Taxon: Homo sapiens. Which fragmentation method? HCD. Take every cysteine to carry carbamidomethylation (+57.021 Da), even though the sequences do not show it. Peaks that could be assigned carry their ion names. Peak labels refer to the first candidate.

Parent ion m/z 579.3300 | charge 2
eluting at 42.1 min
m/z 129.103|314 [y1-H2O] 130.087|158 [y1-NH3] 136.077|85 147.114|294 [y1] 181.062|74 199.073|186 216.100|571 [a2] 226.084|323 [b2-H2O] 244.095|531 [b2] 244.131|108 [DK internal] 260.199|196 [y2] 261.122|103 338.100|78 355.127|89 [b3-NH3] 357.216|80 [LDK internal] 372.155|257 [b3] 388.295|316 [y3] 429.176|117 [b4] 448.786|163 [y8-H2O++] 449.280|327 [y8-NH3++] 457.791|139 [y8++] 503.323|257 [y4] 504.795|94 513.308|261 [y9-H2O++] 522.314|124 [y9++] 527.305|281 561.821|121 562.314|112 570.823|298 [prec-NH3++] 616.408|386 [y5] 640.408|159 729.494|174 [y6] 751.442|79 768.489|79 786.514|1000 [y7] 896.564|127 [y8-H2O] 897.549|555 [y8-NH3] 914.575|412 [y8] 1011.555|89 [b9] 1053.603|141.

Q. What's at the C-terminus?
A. Lysine (K)

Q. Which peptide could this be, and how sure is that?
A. NEQGLLDKLK [90%]

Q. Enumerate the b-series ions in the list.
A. b2, b3, b4 and b9.

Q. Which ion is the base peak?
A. The peak at m/z 786.514 is the ion y7, which here means the last 7 residues (GLLDKLK), charge 1+.